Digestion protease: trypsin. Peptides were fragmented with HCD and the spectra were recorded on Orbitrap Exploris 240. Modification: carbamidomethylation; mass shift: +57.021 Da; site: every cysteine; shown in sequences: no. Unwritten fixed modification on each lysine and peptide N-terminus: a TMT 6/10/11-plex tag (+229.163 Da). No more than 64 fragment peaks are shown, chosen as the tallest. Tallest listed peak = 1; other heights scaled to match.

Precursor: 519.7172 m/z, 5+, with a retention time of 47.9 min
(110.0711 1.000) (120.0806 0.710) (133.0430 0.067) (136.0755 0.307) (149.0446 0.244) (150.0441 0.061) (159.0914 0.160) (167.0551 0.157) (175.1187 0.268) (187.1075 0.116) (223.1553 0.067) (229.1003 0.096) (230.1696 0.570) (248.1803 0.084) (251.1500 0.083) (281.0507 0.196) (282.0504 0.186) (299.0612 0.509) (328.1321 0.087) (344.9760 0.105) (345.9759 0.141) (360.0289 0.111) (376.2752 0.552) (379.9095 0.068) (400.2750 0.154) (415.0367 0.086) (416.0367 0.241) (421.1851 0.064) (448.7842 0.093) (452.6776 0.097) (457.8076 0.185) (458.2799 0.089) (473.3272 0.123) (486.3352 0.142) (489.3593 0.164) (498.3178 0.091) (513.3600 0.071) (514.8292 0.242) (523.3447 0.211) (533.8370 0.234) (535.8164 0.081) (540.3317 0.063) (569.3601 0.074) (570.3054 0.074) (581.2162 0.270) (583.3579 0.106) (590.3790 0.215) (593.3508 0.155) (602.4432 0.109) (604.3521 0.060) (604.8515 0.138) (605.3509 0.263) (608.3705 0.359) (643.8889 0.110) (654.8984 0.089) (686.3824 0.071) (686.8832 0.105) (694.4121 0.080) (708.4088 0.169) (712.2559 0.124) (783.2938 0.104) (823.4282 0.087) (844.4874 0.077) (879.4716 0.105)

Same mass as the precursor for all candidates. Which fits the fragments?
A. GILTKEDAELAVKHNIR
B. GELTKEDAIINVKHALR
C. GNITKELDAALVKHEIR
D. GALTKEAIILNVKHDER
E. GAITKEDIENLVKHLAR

Chosen: A (GILTKEDAELAVKHNIR).

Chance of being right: 0.99
Labelled peaks:
110.07 Imm-H
175.12 y1
230.17 cleaved tag
400.28 b2
448.78 y5++
486.34 b5++
498.32 y6++
513.36 b3
533.84 y7++
590.38 y8++
608.37 b7++
643.89 b8++
654.90 y9++
708.41 b9++